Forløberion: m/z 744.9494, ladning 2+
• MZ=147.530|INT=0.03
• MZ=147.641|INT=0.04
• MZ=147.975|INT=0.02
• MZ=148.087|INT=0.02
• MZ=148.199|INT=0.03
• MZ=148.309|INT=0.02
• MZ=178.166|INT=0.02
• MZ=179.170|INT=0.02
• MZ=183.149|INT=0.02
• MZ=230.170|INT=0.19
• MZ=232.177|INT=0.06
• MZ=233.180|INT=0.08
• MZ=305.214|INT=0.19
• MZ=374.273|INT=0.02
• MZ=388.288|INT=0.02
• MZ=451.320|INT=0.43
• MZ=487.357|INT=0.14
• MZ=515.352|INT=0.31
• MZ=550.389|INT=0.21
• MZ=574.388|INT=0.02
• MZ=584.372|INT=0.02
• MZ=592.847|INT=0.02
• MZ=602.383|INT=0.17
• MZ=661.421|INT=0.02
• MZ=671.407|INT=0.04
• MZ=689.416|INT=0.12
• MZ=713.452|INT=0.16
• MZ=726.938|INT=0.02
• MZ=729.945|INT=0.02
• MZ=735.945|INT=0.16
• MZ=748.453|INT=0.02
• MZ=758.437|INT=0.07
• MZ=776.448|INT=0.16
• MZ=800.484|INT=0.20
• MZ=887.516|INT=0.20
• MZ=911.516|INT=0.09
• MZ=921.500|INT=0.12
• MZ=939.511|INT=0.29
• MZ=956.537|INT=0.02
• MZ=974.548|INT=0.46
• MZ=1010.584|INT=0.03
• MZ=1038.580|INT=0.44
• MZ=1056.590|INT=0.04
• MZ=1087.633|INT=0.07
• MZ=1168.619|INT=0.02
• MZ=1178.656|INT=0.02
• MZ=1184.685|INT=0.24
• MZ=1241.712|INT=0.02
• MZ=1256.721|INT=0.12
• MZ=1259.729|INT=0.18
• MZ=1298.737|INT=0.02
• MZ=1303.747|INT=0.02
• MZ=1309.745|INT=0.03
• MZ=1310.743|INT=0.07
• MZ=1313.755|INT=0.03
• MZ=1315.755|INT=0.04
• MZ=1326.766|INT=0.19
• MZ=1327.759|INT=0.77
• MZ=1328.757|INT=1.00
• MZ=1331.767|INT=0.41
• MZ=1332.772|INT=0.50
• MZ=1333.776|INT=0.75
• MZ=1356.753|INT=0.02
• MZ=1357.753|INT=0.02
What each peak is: 305.214 -> tag ion | 374.273 -> a1+ | 451.320 -> y1+ | 487.357 -> a2+ | 515.352 -> b2+ | 550.389 -> y2+ | 574.388 -> a3+ | 584.372 -> b3-H2O+ | 602.383 -> b3+ | 661.421 -> a4+ | 671.407 -> b4-H2O+ | 689.416 -> b4+ | 713.452 -> y3+ | 735.945 -> parent-H2O++ | 748.453 -> a5+ | 758.437 -> b5-H2O+ | 776.448 -> b5+ | 800.484 -> y4+ | 887.516 -> y5+ | 911.516 -> a6+ | 921.500 -> b6-H2O+ | 939.511 -> b6+ | 956.537 -> y6-H2O+ | 974.548 -> y6+ | 1010.584 -> a7+ | 1038.580 -> b7+ | 1087.633 -> y7+
Candidates, best first:
* [+304.2071]-PISSSYVK[+304.2071] [0.99]
Modifications: a TMTpro tag on the N-terminus and a TMTpro tag on K8 | Formula: C56[13C]14H115N11[15N]4O19 | Calculated monoisotopic mass: 1487.8845 Da | Explained intensity: 45% | Cleavages seen: 7 of 7 | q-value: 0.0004 | Protein's organism: Mus musculus | Neutral mass: 1487.884 Da

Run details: The sample derives from Mus musculus. Conditions of this sample: extract: streptavidin-enriched biotinylated proteins; fraction: fraction 9. Digest: trypsin. Which fragmentation method? HCD.